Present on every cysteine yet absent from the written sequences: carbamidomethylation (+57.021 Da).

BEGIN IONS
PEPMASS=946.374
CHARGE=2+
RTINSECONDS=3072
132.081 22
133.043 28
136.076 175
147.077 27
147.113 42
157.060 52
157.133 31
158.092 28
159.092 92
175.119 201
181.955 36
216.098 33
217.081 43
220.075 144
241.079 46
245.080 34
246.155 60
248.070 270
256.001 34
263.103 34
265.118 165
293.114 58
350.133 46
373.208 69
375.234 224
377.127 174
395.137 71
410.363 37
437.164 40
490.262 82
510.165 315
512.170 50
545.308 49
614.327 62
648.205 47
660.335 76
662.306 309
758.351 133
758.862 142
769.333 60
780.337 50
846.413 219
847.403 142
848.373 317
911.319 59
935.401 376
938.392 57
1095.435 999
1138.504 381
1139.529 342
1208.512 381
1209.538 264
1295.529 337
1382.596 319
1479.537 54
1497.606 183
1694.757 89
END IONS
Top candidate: CSFDSSICSGEGDDSLR - 99%
Mods: only the fixed ones
Elemental formula: C73H114N22O33S2
Share of listed intensity explained: 55%
Species: Homo sapiens
Observed mass: 1890.733 Da
Order not fixed by the main ion series: C1-S2, G10-E11, G12-D13, S15-L16
Annotation:
  133.04 a1
  158.09 y1-NH3
  175.12 y1
  220.08 a2
  248.07 b2
  263.10 int FD
  350.13 int SFD
  375.23 y3
  377.13 b3-H2O
  395.14 b3
  437.16 int SFDS
  490.26 y4
  510.17 b4
  662.31 y6
  848.37 y8
  935.40 y9
  1095.44 y10
  1208.51 y11
  1382.60 y13
  1497.61 y14

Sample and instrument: This one is from Homo sapiens. The sample: strain: K562; treatment: none (nuclear proteome); extract: nuclear extract, FASP digest; method: label-free, SAX fractionation; fraction: SAX pH 3. The data were collected using HCD fragmentation.